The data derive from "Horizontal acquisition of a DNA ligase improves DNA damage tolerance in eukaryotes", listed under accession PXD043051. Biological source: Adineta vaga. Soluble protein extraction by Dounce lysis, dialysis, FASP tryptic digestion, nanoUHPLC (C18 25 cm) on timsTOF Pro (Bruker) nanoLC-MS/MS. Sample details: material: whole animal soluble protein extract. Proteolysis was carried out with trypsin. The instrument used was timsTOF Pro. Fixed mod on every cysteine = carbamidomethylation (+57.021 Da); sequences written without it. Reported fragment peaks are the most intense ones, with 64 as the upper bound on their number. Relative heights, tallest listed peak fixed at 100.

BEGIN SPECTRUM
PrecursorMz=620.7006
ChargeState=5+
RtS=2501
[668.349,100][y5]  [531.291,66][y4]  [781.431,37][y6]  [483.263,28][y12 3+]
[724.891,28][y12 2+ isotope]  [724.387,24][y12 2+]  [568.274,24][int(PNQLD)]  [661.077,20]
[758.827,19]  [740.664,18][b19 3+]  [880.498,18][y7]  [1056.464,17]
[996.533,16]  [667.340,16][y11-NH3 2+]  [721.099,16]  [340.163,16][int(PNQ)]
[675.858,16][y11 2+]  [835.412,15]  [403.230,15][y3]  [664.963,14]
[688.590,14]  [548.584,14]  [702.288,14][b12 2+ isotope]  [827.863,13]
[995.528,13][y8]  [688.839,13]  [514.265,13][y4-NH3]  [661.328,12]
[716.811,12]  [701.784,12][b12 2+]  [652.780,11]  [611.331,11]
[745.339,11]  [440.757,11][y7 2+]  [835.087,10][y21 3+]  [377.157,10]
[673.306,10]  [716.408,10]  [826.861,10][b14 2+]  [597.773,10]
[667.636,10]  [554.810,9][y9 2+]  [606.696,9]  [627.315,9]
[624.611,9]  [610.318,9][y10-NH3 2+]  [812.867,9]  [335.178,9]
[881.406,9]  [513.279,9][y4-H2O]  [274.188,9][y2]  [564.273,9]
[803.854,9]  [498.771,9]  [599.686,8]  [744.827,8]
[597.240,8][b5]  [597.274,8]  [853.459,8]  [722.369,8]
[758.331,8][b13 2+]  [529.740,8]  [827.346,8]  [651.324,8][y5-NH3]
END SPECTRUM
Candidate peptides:
1) AMEQHCGGDRPYIHPNQLDVLHQEVR, probability 0.99
PTMs: only the fixed ones
Formula: C131H203N43O41S2
Monoisotopic mass: 3098.4563 Da
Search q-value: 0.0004
Observed mass: 3098.467 Da